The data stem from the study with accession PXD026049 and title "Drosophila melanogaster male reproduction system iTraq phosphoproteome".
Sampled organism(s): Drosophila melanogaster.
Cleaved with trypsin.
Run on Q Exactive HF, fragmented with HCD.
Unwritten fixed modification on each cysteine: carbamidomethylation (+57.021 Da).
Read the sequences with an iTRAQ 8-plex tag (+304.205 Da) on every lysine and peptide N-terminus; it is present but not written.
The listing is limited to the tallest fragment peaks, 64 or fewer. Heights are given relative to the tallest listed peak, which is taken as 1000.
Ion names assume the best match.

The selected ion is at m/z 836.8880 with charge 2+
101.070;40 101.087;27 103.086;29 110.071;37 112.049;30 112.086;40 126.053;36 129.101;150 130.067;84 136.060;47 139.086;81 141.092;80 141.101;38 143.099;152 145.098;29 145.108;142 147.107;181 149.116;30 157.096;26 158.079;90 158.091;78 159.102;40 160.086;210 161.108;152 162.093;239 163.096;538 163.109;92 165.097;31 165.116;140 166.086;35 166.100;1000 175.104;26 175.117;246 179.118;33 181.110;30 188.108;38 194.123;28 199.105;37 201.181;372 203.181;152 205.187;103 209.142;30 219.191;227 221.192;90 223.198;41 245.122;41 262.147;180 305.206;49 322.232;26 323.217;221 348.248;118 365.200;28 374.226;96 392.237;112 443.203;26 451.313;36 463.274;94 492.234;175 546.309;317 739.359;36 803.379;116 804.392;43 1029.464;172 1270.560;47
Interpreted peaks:
mz,ion
112.09,immonium R-NH3
158.09,y1-NH3
175.12,y1
245.12,y2-NH3
262.15,y2
305.21,tag ion
392.24,b1
463.27,b2
492.23,y4
546.31,b3-H3PO4
803.38,y7
1029.46,y9
Top hit: SAT(ph)PEPVDTESR
Assignment confidence: high
PTMs: phosphorylation on T3 | Chemical formula: C59[13C]7H110N18[15N]O29P | Calculated mass: 1671.7660 Da | Precursor mass error: -2.7 ppm | Explained intensity: 22% | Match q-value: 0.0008 | Taxon: Drosophila melanogaster